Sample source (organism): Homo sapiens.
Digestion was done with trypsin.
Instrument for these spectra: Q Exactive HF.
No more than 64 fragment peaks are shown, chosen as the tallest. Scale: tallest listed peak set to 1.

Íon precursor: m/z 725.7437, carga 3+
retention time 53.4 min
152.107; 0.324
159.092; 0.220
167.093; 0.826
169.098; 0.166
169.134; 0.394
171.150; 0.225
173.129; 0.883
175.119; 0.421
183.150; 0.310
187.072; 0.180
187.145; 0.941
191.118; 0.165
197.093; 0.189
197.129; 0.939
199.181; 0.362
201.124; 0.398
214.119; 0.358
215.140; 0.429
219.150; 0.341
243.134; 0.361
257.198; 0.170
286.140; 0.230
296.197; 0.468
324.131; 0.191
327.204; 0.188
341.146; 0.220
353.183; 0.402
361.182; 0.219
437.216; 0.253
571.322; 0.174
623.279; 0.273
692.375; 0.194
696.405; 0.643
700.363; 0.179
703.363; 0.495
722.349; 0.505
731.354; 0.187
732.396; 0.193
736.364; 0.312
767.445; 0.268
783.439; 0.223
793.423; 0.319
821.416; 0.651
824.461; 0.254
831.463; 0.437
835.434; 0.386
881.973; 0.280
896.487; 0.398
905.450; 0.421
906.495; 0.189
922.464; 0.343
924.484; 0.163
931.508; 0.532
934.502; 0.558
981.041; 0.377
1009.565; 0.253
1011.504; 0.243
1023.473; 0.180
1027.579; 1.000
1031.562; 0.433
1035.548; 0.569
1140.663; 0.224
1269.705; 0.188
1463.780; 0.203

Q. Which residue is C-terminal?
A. Leucine or isoleucine, written L/I.

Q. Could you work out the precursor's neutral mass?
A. The calculation (m/z − 1.00728) × 3 returns 2174.209 Da.

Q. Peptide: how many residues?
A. 20 residues.

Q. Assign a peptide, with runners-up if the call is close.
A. ITVVDALH[Carbamidomethyl]EIPVKKGEGAEL (90%)

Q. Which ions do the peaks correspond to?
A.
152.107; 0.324 ?
159.092; 0.220 ?
167.093; 0.826 ?
169.098; 0.166 ?
169.134; 0.394 ?
171.150; 0.225 ?
173.129; 0.883 ?
175.119; 0.421 ?
183.150; 0.310 ?
187.072; 0.180 ?
187.145; 0.941 a(2)
191.118; 0.165 ?
197.093; 0.189 ?
197.129; 0.939 b(2)-H2O
199.181; 0.362 ?
201.124; 0.398 ?
214.119; 0.358 ?
215.140; 0.429 b(2)
219.150; 0.341 ?
243.134; 0.361 y(2)-H2O
257.198; 0.170 ?
286.140; 0.230 int VDA
296.197; 0.468 b(3)-H2O
324.131; 0.191 ?
327.204; 0.188 ?
341.146; 0.220 ?
353.183; 0.402 ?
361.182; 0.219 ?
437.216; 0.253 int LH[Carbamidomethyl]E
571.322; 0.174 ?
623.279; 0.273 ?
692.375; 0.194 ?
696.405; 0.643 ?
700.363; 0.179 ?
703.363; 0.495 y(7)
722.349; 0.505 ?
731.354; 0.187 ?
732.396; 0.193 y(13)^2
736.364; 0.312 ?
767.445; 0.268 ?
783.439; 0.223 ?
793.423; 0.319 ?
821.416; 0.651 ?
824.461; 0.254 y(15)^2
831.463; 0.437 y(8)
835.434; 0.386 ?
881.973; 0.280 y(16)^2
896.487; 0.398 ?
905.450; 0.421 ?
906.495; 0.189 ?
922.464; 0.343 ?
924.484; 0.163 ?
931.508; 0.532 y(17)^2
934.502; 0.558 ?
981.041; 0.377 y(18)^2
1009.565; 0.253 y(10)-H2O
1011.504; 0.243 ?
1023.473; 0.180 ?
1027.579; 1.000 y(10)
1031.562; 0.433 y(19)^2
1035.548; 0.569 b(9)
1140.663; 0.224 y(11)
1269.705; 0.188 y(12)
1463.780; 0.203 y(13)

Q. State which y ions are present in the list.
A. y7, y8, y10, y11, y12, y13, y15, y16, y17, y18 and y19.

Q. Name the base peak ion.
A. What appears at m/z 1027.579 is y(10), namely the last 10 residues (PVKKGEGAEL), charge 1+.